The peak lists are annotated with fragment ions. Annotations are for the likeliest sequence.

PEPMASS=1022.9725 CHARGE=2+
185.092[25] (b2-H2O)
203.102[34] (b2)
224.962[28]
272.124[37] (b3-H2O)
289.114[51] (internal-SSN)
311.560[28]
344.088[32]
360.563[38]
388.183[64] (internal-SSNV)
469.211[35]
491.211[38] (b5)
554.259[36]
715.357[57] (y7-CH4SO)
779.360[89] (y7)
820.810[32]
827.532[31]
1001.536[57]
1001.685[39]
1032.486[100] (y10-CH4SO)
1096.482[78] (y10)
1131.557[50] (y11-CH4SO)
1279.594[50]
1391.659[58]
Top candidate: TTSSNVLM(ox)VSTEGGM(ox)EIEK 0.60
Neutral mass: 2043.930 Da

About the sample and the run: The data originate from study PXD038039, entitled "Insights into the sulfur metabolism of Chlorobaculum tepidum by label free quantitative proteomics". The sample derives from Chlorobaculum tepidum TLS. The sample: material: whole cell lysate; time: 20 hours post incubation. Peptides were produced with trypsin as the protease. Fragmentation was carried out by HCD.